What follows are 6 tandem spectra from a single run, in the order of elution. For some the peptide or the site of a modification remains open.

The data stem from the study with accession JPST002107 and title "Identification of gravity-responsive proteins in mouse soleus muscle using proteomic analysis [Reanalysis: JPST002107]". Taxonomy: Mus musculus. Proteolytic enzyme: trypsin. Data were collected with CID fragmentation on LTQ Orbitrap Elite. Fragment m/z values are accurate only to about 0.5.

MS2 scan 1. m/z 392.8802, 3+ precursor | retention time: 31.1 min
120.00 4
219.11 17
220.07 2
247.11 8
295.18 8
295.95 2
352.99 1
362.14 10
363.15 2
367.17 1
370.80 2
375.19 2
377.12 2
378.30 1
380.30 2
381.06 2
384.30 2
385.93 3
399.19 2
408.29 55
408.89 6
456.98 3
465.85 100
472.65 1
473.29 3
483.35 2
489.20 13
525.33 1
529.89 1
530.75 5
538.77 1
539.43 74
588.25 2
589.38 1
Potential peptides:
1) VFDPEGKGSLK [probable]
Elemental formula: C53H85N13O17
Calculated monoisotopic mass: 1175.6186 Da
Mass error: +0.1 ppm
Peak annotations:
120.00 4 immonium F
219.11 17 a2
220.07 2 n/a
247.11 8 b2
295.18 8 n/a
295.95 2 n/a
352.99 1 n/a
362.14 10 b3
363.15 2 b3 isotope
367.17 1 n/a
370.80 2 n/a
375.19 2 n/a
377.12 2 n/a
378.30 1 n/a
380.30 2 n/a
381.06 2 n/a
384.30 2 n/a
385.93 3 n/a
399.19 2 n/a
408.29 55 y8++
408.89 6 n/a
456.98 3 n/a
465.85 100 y9++
472.65 1 n/a
473.29 3 n/a
483.35 2 n/a
489.20 13 n/a
525.33 1 n/a
529.89 1 n/a
530.75 5 n/a
538.77 1 n/a
539.43 74 y10++
588.25 2 n/a
589.38 1 n/a

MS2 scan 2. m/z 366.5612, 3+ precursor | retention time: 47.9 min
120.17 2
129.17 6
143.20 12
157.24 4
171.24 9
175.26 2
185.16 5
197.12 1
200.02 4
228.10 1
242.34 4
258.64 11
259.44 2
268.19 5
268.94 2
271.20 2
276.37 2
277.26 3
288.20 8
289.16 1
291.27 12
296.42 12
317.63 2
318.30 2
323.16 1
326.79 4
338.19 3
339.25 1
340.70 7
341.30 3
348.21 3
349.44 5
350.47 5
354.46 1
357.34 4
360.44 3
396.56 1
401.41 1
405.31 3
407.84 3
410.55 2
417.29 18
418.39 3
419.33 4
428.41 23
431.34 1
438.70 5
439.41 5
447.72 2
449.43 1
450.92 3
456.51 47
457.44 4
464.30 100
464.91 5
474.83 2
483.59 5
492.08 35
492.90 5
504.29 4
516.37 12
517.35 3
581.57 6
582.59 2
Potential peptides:
1) LKVLKDPER [possible]
Peak annotations:
120.17 2 n/a
129.17 6 n/a
143.20 12 n/a
157.24 4 n/a
171.24 9 b3++
175.26 2 y1
185.16 5 n/a
197.12 1 n/a
200.02 4 n/a
228.10 1 n/a
242.34 4 n/a
258.64 11 y4++
259.44 2 n/a
268.19 5 n/a
268.94 2 n/a
271.20 2 n/a
276.37 2 n/a
277.26 3 n/a
288.20 8 n/a
289.16 1 n/a
291.27 12 n/a
296.42 12 n/a
317.63 2 n/a
318.30 2 n/a
323.16 1 n/a
326.79 4 n/a
338.19 3 n/a
339.25 1 n/a
340.70 7 n/a
341.30 3 b3
348.21 3 n/a
349.44 5 n/a
350.47 5 n/a
354.46 1 n/a
357.34 4 n/a
360.44 3 n/a
396.56 1 n/a
401.41 1 n/a
405.31 3 n/a
407.84 3 n/a
410.55 2 n/a
417.29 18 n/a
418.39 3 n/a
419.33 4 n/a
428.41 23 n/a
431.34 1 n/a
438.70 5 n/a
439.41 5 n/a
447.72 2 n/a
449.43 1 n/a
450.92 3 n/a
456.51 47 n/a
457.44 4 n/a
464.30 100 n/a
464.91 5 n/a
474.83 2 n/a
483.59 5 n/a
492.08 35 n/a
492.90 5 n/a
504.29 4 n/a
516.37 12 y4
517.35 3 y4 isotope
581.57 6 n/a
582.59 2 n/a

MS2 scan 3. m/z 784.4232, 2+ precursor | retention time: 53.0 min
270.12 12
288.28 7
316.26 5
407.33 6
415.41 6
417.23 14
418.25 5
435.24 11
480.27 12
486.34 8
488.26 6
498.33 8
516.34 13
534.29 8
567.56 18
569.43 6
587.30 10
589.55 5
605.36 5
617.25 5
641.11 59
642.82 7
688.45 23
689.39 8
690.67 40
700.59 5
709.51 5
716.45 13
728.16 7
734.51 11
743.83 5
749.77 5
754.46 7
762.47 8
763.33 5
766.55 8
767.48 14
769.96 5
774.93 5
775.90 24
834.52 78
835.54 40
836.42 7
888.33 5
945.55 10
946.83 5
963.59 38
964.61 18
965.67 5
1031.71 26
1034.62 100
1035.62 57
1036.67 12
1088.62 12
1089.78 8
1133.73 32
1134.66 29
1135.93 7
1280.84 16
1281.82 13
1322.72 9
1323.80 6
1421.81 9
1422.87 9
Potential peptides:
1) TSVFVAEPKESFVK [confident]
Elemental formula: C73H114N16O22
Calculated monoisotopic mass: 1566.8294 Da
Mass error: +1.6 ppm
Peak annotations:
270.12 12 b3-H2O
288.28 7 b3
316.26 5 n/a
407.33 6 a4
415.41 6 n/a
417.23 14 b4-H2O
418.25 5 b4-H2O isotope
435.24 11 b4
480.27 12 y4
486.34 8 n/a
488.26 6 n/a
498.33 8 n/a
516.34 13 b5-H2O
534.29 8 b5
567.56 18 y10++
569.43 6 n/a
587.30 10 b6-H2O
589.55 5 n/a
605.36 5 b6
617.25 5 n/a
641.11 59 y11++
642.82 7 n/a
688.45 23 n/a
689.39 8 n/a
690.67 40 y12++
700.59 5 n/a
709.51 5 n/a
716.45 13 b7-H2O
728.16 7 n/a
734.51 11 b7
743.83 5 n/a
749.77 5 n/a
754.46 7 n/a
762.47 8 n/a
763.33 5 n/a
766.55 8 n/a
767.48 14 n/a
769.96 5 n/a
774.93 5 n/a
775.90 24 n/a
834.52 78 y7
835.54 40 y7 isotope
836.42 7 n/a
888.33 5 n/a
945.55 10 y8-H2O
946.83 5 n/a
963.59 38 y8
964.61 18 y8 isotope
965.67 5 n/a
1031.71 26 n/a
1034.62 100 y9
1035.62 57 y9 isotope
1036.67 12 n/a
1088.62 12 b10
1089.78 8 b10 isotope
1133.73 32 y10
1134.66 29 n/a
1135.93 7 n/a
1280.84 16 y11
1281.82 13 y11 isotope
1322.72 9 b12
1323.80 6 b12 isotope
1421.81 9 b13
1422.87 9 b13 isotope

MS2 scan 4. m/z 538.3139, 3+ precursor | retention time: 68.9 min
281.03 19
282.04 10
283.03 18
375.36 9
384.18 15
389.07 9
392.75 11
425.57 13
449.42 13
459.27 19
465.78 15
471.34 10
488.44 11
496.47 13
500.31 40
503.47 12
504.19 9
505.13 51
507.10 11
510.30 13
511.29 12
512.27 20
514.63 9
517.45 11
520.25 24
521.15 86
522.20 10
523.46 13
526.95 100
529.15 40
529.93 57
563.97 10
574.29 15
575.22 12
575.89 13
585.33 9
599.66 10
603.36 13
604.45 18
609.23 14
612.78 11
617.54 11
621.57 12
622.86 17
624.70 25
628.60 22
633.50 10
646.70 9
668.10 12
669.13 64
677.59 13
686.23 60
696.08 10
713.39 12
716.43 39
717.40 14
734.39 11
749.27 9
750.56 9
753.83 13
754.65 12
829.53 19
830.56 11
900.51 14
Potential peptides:
1) NKDINKAILDDLLK [confident]
Elemental formula: C71H125N19O23
Calculated monoisotopic mass: 1611.9196 Da
Mass error: +0.2 ppm
Peak annotations:
281.03 19 n/a
282.04 10 n/a
283.03 18 n/a
375.36 9 n/a
384.18 15 n/a
389.07 9 n/a
392.75 11 b7++
425.57 13 n/a
449.42 13 b8++
459.27 19 n/a
465.78 15 n/a
471.34 10 b4
488.44 11 y4
496.47 13 n/a
500.31 40 y13+++
503.47 12 n/a
504.19 9 n/a
505.13 51 n/a
507.10 11 n/a
510.30 13 n/a
511.29 12 n/a
512.27 20 n/a
514.63 9 n/a
517.45 11 n/a
520.25 24 n/a
521.15 86 n/a
522.20 10 n/a
523.46 13 n/a
526.95 100 n/a
529.15 40 n/a
529.93 57 n/a
563.97 10 n/a
574.29 15 n/a
575.22 12 n/a
575.89 13 n/a
585.33 9 b5
599.66 10 n/a
603.36 13 y5
604.45 18 n/a
609.23 14 n/a
612.78 11 n/a
617.54 11 n/a
621.57 12 n/a
622.86 17 n/a
624.70 25 n/a
628.60 22 y11++
633.50 10 n/a
646.70 9 n/a
668.10 12 n/a
669.13 64 n/a
677.59 13 n/a
686.23 60 y12++
696.08 10 n/a
713.39 12 b6
716.43 39 y6
717.40 14 y6 isotope
734.39 11 n/a
749.27 9 n/a
750.56 9 n/a
753.83 13 n/a
754.65 12 n/a
829.53 19 y7
830.56 11 y7 isotope
900.51 14 y8

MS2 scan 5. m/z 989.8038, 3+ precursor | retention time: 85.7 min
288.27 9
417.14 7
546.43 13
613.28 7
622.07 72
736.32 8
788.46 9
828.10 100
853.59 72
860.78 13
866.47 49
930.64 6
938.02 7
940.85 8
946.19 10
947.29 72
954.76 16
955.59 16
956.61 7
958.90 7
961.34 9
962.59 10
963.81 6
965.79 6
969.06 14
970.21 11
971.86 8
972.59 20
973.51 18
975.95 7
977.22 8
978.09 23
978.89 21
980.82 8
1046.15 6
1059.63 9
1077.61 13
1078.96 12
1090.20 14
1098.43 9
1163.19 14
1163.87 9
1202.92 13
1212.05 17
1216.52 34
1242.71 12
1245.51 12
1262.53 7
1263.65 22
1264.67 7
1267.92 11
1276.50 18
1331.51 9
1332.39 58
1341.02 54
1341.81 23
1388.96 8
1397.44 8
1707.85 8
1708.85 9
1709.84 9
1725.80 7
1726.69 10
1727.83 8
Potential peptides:
1) ELEDRFASEANGYQDNIARLEEEIR [probable]
Elemental formula: C125H195N37O47
Calculated monoisotopic mass: 2966.4006 Da
Mass error: -3.7 ppm
Peak annotations:
288.27 9 y2
417.14 7 y3
546.43 13 y4
613.28 7 n/a
622.07 72 y10++
736.32 8 n/a
788.46 9 y6
828.10 100 y21+++
853.59 72 y14++
860.78 13 n/a
866.47 49 y22+++
930.64 6 n/a
938.02 7 n/a
940.85 8 n/a
946.19 10 y16++
947.29 72 y24+++
954.76 16 n/a
955.59 16 n/a
956.61 7 n/a
958.90 7 n/a
961.34 9 n/a
962.59 10 n/a
963.81 6 n/a
965.79 6 n/a
969.06 14 n/a
970.21 11 n/a
971.86 8 n/a
972.59 20 n/a
973.51 18 n/a
975.95 7 n/a
977.22 8 b17++
978.09 23 n/a
978.89 21 n/a
980.82 8 n/a
1046.15 6 n/a
1059.63 9 n/a
1077.61 13 b9
1078.96 12 n/a
1090.20 14 n/a
1098.43 9 n/a
1163.19 14 y20++
1163.87 9 n/a
1202.92 13 n/a
1212.05 17 b21++
1216.52 34 n/a
1242.71 12 y10
1245.51 12 b11-NH3
1262.53 7 b11
1263.65 22 n/a
1264.67 7 n/a
1267.92 11 n/a
1276.50 18 b22++
1331.51 9 b23-H2O++
1332.39 58 n/a
1341.02 54 b23++
1341.81 23 n/a
1388.96 8 n/a
1397.44 8 b24++
1707.85 8 n/a
1708.85 9 n/a
1709.84 9 n/a
1725.80 7 b15
1726.69 10 n/a
1727.83 8 n/a

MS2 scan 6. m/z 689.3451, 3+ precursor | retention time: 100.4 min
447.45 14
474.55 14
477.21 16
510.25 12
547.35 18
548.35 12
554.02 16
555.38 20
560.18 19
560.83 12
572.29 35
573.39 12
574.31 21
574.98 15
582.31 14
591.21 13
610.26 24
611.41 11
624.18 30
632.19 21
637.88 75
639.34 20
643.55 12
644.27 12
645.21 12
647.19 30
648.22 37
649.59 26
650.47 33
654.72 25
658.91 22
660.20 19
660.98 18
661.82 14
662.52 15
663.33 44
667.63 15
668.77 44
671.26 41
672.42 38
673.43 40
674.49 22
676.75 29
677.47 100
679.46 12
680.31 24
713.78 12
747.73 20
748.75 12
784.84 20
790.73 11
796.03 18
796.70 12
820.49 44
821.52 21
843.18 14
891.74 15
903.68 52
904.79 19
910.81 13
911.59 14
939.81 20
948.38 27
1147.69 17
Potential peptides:
1) GAAMVGSDMVVTVEFTNPLK [probable]
Elemental formula: C90H148N22O29S2
Calculated monoisotopic mass: 2065.0224 Da
Mass error: -4.3 ppm
Peak annotations:
447.45 14 n/a
474.55 14 n/a
477.21 16 n/a
510.25 12 n/a
547.35 18 n/a
548.35 12 n/a
554.02 16 n/a
555.38 20 y5-NH3
560.18 19 n/a
560.83 12 n/a
572.29 35 y5
573.39 12 y5 isotope
574.31 21 b7 or y10++
574.98 15 n/a
582.31 14 n/a
591.21 13 n/a
610.26 24 n/a
611.41 11 n/a
624.18 30 y11++
632.19 21 n/a
637.88 75 n/a
639.34 20 n/a
643.55 12 n/a
644.27 12 n/a
645.21 12 n/a
647.19 30 n/a
648.22 37 n/a
649.59 26 n/a
650.47 33 n/a
654.72 25 n/a
658.91 22 n/a
660.20 19 n/a
660.98 18 n/a
661.82 14 n/a
662.52 15 n/a
663.33 44 n/a
667.63 15 n/a
668.77 44 n/a
671.26 41 b8-H2O
672.42 38 n/a
673.43 40 n/a
674.49 22 n/a
676.75 29 n/a
677.47 100 n/a
679.46 12 n/a
680.31 24 n/a
713.78 12 n/a
747.73 20 n/a
748.75 12 n/a
784.84 20 n/a
790.73 11 y14++
796.03 18 n/a
796.70 12 n/a
820.49 44 b9
821.52 21 b9 isotope
843.18 14 n/a
891.74 15 n/a
903.68 52 n/a
904.79 19 n/a
910.81 13 n/a
911.59 14 n/a
939.81 20 n/a
948.38 27 n/a
1147.69 17 y10